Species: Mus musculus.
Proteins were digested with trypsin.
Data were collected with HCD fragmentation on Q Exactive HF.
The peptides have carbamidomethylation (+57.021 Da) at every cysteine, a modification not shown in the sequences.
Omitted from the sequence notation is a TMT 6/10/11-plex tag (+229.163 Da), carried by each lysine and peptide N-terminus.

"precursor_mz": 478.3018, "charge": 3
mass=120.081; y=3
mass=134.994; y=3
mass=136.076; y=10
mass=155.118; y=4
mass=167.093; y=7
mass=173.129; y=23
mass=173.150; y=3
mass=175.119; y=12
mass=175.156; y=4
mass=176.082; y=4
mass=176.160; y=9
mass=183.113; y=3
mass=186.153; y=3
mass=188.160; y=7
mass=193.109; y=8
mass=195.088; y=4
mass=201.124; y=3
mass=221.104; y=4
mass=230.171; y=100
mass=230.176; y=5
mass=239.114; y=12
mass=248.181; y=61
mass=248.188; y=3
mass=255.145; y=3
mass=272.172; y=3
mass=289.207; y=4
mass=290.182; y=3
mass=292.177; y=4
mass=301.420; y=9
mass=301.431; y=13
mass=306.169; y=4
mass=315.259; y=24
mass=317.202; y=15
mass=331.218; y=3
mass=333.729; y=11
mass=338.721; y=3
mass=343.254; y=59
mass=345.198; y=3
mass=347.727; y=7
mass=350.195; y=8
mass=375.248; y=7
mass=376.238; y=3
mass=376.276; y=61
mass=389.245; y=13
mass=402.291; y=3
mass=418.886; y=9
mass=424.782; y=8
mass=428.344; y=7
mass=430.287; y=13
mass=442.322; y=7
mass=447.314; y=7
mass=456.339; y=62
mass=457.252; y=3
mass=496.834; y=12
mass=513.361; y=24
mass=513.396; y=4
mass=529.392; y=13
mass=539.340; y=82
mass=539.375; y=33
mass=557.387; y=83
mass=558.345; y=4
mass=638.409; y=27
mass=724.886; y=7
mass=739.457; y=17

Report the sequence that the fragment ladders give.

The precursor ion (m/z 478.3018, charge 3+) has a neutral mass of 1431.884 Da.

y ions read from the C-terminal end; the starting point is water plus a proton (19.018):
y1 376.276: +357.258 = K(+229.16)
y2 539.340: +163.064 = Y
y3 638.409: +99.069 = V
y4 739.457: +101.048 = T
From the last y ion up to MH+: 693.43 = a gap that this step does not resolve

For the b series, read from the N-terminus and start from a proton (1.007):
b1 343.254: +342.247 = L/I with the terminal +229.16
b2 456.339: +113.085 = L/I
b3 557.387: +101.048 = T

Across the two ladders, b 557.387 to the complement of y 739.457: 137.05 = H

The matched sequence, LLTHTVYK, has a theoretical mass of 1431.886 Da. The ladders do not distinguish L from I.

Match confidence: confident
Peak labels: 136.076: imm Y; 173.129: internal-TV-CO; 183.113: internal-TV-H2O; 201.124: internal-TV; 221.104: internal-TH-H2O; 230.171: intact tag; 239.114: internal-TH; 315.259: a1; 338.721: b4-H2O(2+); 343.254: b1; 347.727: b4(2+); 376.276: y1; 389.245: b5-H2O(2+); 428.344: a2; 456.339: b2; 529.392: a3; 539.340: y2; 539.375: b3-H2O; 557.387: b3; 638.409: y3; 739.457: y4